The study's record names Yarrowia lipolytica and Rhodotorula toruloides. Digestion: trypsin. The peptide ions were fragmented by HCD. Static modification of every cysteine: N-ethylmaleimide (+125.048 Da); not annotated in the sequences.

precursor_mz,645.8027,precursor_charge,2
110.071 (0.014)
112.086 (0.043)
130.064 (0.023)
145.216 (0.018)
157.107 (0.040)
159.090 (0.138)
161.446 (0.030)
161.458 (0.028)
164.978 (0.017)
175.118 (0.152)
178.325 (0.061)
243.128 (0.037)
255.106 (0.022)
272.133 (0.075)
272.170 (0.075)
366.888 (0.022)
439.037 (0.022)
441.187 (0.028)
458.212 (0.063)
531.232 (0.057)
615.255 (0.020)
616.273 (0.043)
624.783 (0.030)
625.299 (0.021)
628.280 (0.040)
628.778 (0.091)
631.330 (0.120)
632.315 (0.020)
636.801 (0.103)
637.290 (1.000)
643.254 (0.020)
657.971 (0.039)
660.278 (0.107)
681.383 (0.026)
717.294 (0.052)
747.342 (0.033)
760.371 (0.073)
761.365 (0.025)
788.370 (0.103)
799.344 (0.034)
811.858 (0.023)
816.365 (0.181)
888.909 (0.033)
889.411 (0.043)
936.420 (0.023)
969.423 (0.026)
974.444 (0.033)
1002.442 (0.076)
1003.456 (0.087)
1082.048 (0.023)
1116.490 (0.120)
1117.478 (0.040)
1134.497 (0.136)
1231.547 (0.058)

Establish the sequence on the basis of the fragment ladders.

Converting the precursor at m/z 645.8027 (2+) to neutral mass gives 1289.591 Da.

The y ions, taken from the C-terminus, build up from water plus a proton (19.018):
y1 175.118: +156.100 = R
y ion 631.330: +456.212 = a gap, left open
y ion 760.371: +129.041 = E
y ion 889.411: +129.040 = E
y ion 1003.456: +114.045 = N
y ion 1134.497: +131.041 = M
Spacing between the final y ion and MH+: 156.10 = R

The b series goes from the N-terminus, and its starting value is a proton (1.007):
b ion 531.232: +530.225 = a gap, left open
b ion 660.278: +129.046 = E
b ion 717.294: +57.016 = G
b ion 816.365: +99.071 = V
b ion 1002.442: +186.077 = W
b ion 1116.490: +114.048 = N
Interval from the last b ion to the full peptide (MH+ less H2O): 156.10 = R

The match is RMNEEGVWNR (calculated mass 1289.594 Da).

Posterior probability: 99%
Labelled peaks: {"p-NH3(2+)": 637.290, "b7": 816.365, "y1": 175.118, "imm(W)": 159.090, "y9": 1134.497, "y5": 631.330, "b9": 1116.490, "b5": 660.278, "a7": 788.370, "p-H2O(2+)": 636.801, "y8": 1003.456, "b8": 1002.442, "y2-NH3": 272.133, "y6": 760.371, "y3-NH3": 458.212, "b4": 531.232, "b6": 717.294, "y7": 889.411, "imm(R-NH3)": 112.086, "y1-H2O": 157.107, "y9-NH3": 1117.478, "b7-NH3": 799.344, "a8": 974.444, "b5-NH3": 643.254}